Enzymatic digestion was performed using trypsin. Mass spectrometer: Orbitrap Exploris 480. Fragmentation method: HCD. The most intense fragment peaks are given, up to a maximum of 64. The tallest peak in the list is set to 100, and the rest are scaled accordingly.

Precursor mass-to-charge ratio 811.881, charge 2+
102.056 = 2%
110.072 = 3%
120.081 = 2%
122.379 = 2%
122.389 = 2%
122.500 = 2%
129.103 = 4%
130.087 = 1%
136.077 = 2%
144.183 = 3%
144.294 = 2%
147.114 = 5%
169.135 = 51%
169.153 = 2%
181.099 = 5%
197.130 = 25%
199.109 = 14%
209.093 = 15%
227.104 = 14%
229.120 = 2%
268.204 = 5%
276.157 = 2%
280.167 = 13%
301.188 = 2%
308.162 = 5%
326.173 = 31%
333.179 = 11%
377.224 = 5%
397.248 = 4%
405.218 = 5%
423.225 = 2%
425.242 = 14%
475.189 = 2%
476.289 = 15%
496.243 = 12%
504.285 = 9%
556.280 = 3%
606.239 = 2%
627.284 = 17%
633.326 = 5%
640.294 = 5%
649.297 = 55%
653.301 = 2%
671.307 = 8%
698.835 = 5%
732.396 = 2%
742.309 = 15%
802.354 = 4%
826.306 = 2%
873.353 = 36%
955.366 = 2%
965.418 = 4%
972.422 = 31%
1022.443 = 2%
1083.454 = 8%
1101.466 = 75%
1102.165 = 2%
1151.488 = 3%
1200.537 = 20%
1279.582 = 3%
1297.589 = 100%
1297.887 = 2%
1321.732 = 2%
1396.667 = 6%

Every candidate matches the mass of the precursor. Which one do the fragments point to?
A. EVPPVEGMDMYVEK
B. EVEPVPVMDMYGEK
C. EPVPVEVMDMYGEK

C: EPVPVEVMDMYGEK.

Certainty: 99%
Fragment ions: 102.056 is a1+ | 129.103 is y1-H2O+ | 130.087 is y1-NH3+ | 136.077 is immonium Y | 147.114 is y1+ | 169.135 is internal-PV-CO | 197.130 is internal-PV | 199.109 is a2+ | 209.093 is b2-H2O+ | 227.104 is b2+ | 229.120 is internal-VE | 276.157 is y2+ | 308.162 is b3-H2O+ | 326.173 is b3+ | 333.179 is y3+ | 405.218 is b4-H2O+ | 423.225 is b4+ | 425.242 is internal-VPVE | 475.189 is internal-EVMD | 496.243 is y4+ | 504.285 is b5-H2O+ | 556.280 is internal-PVEVM | 627.284 is y5+ | 633.326 is b6-H2O+ | 640.294 is y11-H2O++ | 649.297 is y11++ | 671.307 is internal-PVEVMD | 698.835 is y12++ | 732.396 is b7-H2O+ | 742.309 is y6+ | 873.353 is y7+ | 972.422 is y8+ | 1083.454 is y9-H2O+ | 1101.466 is y9+ | 1200.537 is y10+ | 1279.582 is y11-H2O+ | 1297.589 is y11+ | 1396.667 is y12+